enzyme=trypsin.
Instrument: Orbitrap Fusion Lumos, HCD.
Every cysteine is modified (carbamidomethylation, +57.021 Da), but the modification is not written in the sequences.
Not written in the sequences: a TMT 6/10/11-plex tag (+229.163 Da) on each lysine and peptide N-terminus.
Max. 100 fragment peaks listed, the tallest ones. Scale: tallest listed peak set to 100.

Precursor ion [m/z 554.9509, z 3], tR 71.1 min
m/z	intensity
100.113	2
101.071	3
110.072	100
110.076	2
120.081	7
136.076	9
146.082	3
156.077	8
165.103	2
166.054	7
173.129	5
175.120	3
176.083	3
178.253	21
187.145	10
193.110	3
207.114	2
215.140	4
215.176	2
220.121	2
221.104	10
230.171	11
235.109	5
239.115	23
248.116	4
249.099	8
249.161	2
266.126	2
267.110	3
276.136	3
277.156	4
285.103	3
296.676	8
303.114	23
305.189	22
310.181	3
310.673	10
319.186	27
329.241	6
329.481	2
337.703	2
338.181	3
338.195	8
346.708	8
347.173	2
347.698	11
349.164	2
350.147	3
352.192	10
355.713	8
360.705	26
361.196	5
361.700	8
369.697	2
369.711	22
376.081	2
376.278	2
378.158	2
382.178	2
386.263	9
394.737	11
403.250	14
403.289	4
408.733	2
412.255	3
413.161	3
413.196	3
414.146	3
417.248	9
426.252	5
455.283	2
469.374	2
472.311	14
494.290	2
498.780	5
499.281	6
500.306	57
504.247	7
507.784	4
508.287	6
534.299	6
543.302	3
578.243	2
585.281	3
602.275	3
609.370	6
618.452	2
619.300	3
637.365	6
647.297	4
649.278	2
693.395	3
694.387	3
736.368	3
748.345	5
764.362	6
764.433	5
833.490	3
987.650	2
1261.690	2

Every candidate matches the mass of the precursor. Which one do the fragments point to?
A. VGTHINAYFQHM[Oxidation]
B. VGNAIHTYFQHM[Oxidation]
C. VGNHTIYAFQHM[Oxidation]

C fits best.

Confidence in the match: secure, 98%
Assignments: {"110.072": "immonium H", "500.306": "b3", "319.186": "b4^2+", "360.705": "b5-H2O^2+", "303.114": "y2", "239.115": "y2-CH4SO", "369.711": "b5^2+", "472.311": "a3", "230.171": "whole tag", "310.673": "b4-NH3^2+", "187.145": "int TI-CO", "417.248": "b6-H2O^2+", "136.076": "immonium Y", "386.263": "b2", "166.054": "y1", "120.081": "immonium F", "637.365": "b4", "534.299": "b8-H2O^2+", "609.370": "a4", "329.241": "b1", "235.109": "int YA", "426.252": "b6^2+", "498.780": "b7-H2O^2+", "748.345": "y6-CH4SO", "361.196": "b5-NH3^2+", "277.156": "int IY", "507.784": "b7^2+", "215.140": "int TI", "310.181": "b4-H2O^2+", "585.281": "y5-CH4SO", "833.490": "b6-H2O", "276.136": "int FQ", "285.103": "y2-H2O", "543.302": "b8^2+", "414.146": "y3-NH3", "413.161": "y3-H2O", "413.196": "int FQH", "101.071": "immonium Q", "249.161": "int IY-CO", "347.173": "int AFQ", "207.114": "int YA-CO", "649.278": "y5", "382.178": "int YAF", "578.243": "y4", "266.126": "int QH"}